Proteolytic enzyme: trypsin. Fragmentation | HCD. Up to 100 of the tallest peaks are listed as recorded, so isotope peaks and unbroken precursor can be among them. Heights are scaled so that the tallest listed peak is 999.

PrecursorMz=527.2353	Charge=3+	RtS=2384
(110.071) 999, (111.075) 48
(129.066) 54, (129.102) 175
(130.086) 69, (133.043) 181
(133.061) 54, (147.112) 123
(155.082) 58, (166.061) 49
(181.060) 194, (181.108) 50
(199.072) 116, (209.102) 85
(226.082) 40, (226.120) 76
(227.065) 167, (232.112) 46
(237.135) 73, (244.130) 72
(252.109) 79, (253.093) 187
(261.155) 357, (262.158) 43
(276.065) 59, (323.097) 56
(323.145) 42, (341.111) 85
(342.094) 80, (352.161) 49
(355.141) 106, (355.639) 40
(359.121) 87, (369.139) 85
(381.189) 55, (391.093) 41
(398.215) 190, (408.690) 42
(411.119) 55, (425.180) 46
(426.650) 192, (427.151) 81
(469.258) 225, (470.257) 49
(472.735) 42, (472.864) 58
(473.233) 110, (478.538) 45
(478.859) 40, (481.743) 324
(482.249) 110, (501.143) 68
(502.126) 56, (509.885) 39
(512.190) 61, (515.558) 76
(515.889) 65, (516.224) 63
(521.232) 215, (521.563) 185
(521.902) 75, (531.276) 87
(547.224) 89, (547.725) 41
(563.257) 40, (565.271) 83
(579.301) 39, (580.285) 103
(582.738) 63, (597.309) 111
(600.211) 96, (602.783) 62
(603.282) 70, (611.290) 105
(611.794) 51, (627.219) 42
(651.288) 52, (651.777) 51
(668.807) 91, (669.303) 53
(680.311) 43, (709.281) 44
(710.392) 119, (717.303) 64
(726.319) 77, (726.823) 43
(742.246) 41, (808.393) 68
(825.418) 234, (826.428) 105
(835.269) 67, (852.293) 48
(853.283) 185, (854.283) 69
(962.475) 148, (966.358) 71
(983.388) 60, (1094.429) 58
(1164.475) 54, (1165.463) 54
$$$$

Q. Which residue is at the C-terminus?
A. K (lysine).

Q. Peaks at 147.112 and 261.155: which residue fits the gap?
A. Gap 114.043: asparagine (N), residue mass 114.043.

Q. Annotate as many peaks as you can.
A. 147.112 y1 +K; 261.155 y2 +N; 398.215 y3 +H; 469.258 y4 +A; 597.309 y5 +Q; 710.392 y6 +L; 825.418 y7 +D; 962.475 y8 +H; 481.743 y8++; 531.276 y9++ +V; 611.290 y10++ +C(+57.02); 668.807 y11++ +N(+0.98); 726.319 y12++ +D; 359.121 b3 +QDN(+0.98); 983.388 b8; 717.303 b12++; 129.102 y1-H2O; 130.086 y1-NH3; 244.130 y2-NH3; 381.189 y3-NH3; 580.285 y5-NH3; 808.393 y7-NH3; 472.735 y8-H2O++; 473.233 y8-NH3++; 602.783 y10-NH3++; 226.082 b2-H2O; 227.065 b2-NH3; 341.111 b3-H2O; 342.094 b3-NH3; 501.143 b4-H2O; 502.126 b4-NH3; 600.211 b5-H2O; 369.139 b6-H2O++; 852.293 b7-H2O; 853.283 b7-NH3; 426.650 b7-H2O++; 966.358 b8-NH3; 1094.429 b9-NH3; 547.224 b9-H2O++; 1164.475 b10-H2O; 1165.463 b10-NH3; 582.738 b10-H2O++; 521.232 parent-H2O+++; 181.108 int AH-CO; 209.102 int AH; 237.135 int VH; 252.109 int HN; 253.093 int HD; 276.065 int N(+0.98)C(+57.02); 323.145 int AHN; 352.161 int VHD; 391.093 int DN(+0.98)C(+57.02); 512.190 int N(+0.98)C(+57.02)VH; 110.071 imm(H); 133.043 imm(C(cam)); 111.075 imm(H) iso1; 262.158 y2 iso1; 427.151 b7-H2O++ iso1; 470.257 y4 iso1; 482.249 y8++ iso1; 521.563 parent-H2O+++ iso1; 521.902 parent-H2O+++ iso2; 547.725 b9-H2O++ iso1; 603.282 y10-NH3++ iso1; 611.794 y10++ iso1; 669.303 y11++ iso1; 726.823 y12++ iso1; 826.428 y7 iso1; 854.283 b7-NH3 iso1

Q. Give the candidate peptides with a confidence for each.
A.
- QDN(+0.98)C(+57.02)VHDLQAHNK (99%)

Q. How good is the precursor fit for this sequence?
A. Expected m/z 527.2354; deviation -0.3 ppm.

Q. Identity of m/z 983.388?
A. m/z 983.388 is assigned as b8, that is, the first 8 residues (QDNCVHDL), charge 1+.

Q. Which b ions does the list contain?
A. b3, b8 and b12.

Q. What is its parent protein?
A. F-box-like/WD repeat-containing protein TBL1XR1 (Tbl1xr1, Q8BHJ5), residues 380 to 392.